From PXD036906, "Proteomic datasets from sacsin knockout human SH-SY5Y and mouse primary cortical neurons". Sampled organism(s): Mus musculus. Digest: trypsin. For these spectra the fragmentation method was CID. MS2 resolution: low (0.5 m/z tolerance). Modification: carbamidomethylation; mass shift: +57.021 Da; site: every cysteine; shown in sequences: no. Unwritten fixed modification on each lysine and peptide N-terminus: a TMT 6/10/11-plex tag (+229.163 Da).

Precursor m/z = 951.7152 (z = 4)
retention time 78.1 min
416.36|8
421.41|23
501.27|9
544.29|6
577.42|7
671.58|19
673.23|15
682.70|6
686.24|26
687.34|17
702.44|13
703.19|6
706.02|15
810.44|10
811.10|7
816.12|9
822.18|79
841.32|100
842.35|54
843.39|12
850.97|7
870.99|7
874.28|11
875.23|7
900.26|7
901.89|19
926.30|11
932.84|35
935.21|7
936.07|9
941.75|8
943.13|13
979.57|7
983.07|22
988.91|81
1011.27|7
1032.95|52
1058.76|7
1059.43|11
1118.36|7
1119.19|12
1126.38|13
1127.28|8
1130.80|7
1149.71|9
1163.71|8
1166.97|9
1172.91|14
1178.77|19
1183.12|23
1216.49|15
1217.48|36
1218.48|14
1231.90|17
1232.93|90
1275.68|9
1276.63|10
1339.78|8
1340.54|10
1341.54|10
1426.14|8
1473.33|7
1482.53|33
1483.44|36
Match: VSEEAESQQWDTSKGDQVSQN[+0.9840]GLPAEQGSPR
How sure: fairly confident
PTMs: deamidation on N21 | Chemical formula: C153[13C]8H253N43[15N]2O61 | Error: +0.8 ppm | Explained intensity: 37% | Backbone bonds with an ion: 14 of 30 | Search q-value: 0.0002 | Taxon: Mus musculus | Precursor neutral mass: 3802.832 Da
Annotation: y8 at 841.32, b14 2+ at 1032.95, b9 at 1217.48, b23 2+ at 1482.53, y8 2+ at 421.41, y13 2+ at 671.58, b18 2+ at 1231.90, y6 at 673.23, b9 13C at 1218.48, y11 at 1126.38, b10 2+ at 702.44, b6 at 874.28, y13 at 1341.54, b12 2+ at 810.44, b19 2+ at 1275.68, b22 2+ at 1426.14, b2 or y4 at 416.36, y11 13C at 1127.28, b20 2+ at 1339.78, b16 2+ at 1118.36, b6 13C at 875.23, y17 2+ at 870.99, b23-H2O 2+ at 1473.33, y10 at 1011.27, y5 at 544.29